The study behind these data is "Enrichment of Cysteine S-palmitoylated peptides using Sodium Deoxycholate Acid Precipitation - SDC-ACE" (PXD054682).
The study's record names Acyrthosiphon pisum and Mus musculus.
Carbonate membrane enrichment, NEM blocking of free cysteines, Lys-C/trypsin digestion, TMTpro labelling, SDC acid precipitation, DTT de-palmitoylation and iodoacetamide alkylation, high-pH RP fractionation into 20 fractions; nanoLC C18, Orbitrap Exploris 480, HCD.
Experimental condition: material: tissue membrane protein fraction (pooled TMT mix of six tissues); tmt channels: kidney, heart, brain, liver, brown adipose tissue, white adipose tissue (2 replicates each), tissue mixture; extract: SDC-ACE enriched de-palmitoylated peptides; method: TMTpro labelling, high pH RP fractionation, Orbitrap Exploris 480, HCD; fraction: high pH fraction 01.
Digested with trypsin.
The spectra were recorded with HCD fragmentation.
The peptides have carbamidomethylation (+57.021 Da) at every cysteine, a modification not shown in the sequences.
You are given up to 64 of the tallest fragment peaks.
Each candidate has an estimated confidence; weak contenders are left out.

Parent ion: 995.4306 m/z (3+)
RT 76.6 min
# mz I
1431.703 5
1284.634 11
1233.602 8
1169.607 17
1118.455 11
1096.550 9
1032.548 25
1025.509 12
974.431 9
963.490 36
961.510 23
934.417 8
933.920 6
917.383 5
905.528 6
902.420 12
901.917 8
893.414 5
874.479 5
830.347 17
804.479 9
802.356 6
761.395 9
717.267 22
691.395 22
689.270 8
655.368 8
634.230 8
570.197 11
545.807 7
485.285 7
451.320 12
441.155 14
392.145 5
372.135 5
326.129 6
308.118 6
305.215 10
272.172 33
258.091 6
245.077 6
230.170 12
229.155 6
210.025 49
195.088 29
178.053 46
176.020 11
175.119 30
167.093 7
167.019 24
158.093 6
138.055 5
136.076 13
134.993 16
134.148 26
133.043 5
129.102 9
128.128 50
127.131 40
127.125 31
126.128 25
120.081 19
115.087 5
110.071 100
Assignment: HGMDEFISSNPCNFDHASLFEM(+15.99)VQR (prob. 0.99)
Modifications: oxidation on M22
Chemical formula: C127H186N36O42S3
Cleavages seen: 12 of 24
Protein: Calcium-dependent secretion activator 1 (Cadps, Q80TJ1)
What each peak is:
y1+ +R: 175.119
y8+: 1025.509
y9+ +A: 1096.550
y10+ +H: 1233.602
y15++: 933.920
b2+ +HG: 195.088
b3+ +M: 326.129
b4+ +D: 441.155
b5+ +E: 570.197
b6+ +F: 717.267
b7+ +I: 830.347
b8+ +S: 917.383
b10+ +SN: 1118.455
y1-NH3+: 158.093
y4-CH4SO+: 485.285
y6-CH4SO+: 761.395
y7-CH4SO+: 874.479
y8-CH4SO+: 961.510
y9-CH4SO+: 1032.548
y10-CH4SO+: 1169.607
y11-CH4SO+: 1284.634
y12-CH4SO+: 1431.703
y15-CH4SO++: 901.917
b3-H2O+: 308.118
a2+: 167.093
a6+: 689.270
a7+: 802.356
NPC internal: 372.135
DEF internal: 392.145
PCNFD internal: 634.230
immonium H: 110.071
immonium F: 120.081
immonium C(cam): 133.043
y15-CH4SO++ M+1: 902.420
y15++ M+1: 934.417